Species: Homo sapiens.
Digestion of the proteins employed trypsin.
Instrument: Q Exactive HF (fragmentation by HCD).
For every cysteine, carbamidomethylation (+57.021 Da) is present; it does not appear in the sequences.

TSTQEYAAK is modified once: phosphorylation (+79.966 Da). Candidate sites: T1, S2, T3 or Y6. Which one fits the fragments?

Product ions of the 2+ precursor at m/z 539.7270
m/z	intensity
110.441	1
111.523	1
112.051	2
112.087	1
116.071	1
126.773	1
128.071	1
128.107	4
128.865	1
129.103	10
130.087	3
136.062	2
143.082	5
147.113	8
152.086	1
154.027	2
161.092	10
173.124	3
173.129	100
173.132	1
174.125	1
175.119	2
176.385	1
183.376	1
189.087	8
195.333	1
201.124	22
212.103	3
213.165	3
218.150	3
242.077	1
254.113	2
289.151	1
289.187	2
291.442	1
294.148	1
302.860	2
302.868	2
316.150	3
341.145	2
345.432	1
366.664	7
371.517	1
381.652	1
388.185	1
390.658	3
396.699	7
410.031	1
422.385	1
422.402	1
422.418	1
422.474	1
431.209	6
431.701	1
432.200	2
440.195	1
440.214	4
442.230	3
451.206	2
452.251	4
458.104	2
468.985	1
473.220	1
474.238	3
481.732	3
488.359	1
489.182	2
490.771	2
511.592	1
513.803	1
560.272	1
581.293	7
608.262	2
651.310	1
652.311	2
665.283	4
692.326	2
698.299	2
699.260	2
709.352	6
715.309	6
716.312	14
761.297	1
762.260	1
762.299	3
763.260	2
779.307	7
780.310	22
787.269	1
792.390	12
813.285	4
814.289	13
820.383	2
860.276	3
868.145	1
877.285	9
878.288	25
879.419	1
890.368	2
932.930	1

Checked against b2 at 189.087 and y7 at 890.368: T3 fits, no fit for S2. What is seen for b2 at 189.087 and y7 at 890.368 fits T3 and does not fit T1. T3 fits y4 at 452.251, y5 at 581.293 and y6 at 709.352; the alternative, Y6, fails to. Modification site T3, peptide TST(+79.97)QEYAAK.

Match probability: 99%
Peak identities: {"129.10": "y1-H2O", "130.09": "y1-NH3", "147.11": "y1", "161.09": "a2", "189.09": "b2", "201.12": "y2-NH3", "218.15": "y2", "289.19": "y3", "396.70": "y7-H3PO4 2+", "440.21": "y8-H3PO4 2+", "452.25": "y4", "581.29": "y5", "692.33": "y6-NH3", "709.35": "y6", "792.39": "y7-H3PO4", "879.42": "y8-H3PO4", "890.37": "y7"}